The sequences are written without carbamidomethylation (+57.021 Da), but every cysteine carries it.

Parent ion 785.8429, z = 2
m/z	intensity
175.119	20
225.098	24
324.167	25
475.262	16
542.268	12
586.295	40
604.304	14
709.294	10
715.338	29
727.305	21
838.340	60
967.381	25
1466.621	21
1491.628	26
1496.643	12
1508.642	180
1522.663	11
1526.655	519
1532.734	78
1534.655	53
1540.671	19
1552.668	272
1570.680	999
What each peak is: y(1) = 175.119, y(5) = 475.262, y(6) = 604.304, b(2) = 225.098, b(3) = 324.167, b(7) = 838.340, b(8) = 967.381, y(6)-H2O = 586.295, y(7)-H2O = 715.338, y(13)-NH3 = 1466.621, prec = 1570.680
Assignment: SHVIYAEEEAAGTR plus a calcium ion in place of two protons (+37.947 Da), site not determined
Certainty: 40%
Observed mass: 1569.671 Da

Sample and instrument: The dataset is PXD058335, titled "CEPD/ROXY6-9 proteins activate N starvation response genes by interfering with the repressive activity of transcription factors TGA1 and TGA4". Species sampled: Arabidopsis thaliana. Conditions of this sample: strain: Col-0; material: root; treatment: biotin 150 µM, 1 h; extract: streptavidin pull-down of biotinylated proteins. The sample was digested using trypsin. Mass spectrometer: Q Exactive HF. Multiply charged fragments may be listed at their singly charged m/z, since the data were charge-deconvoluted.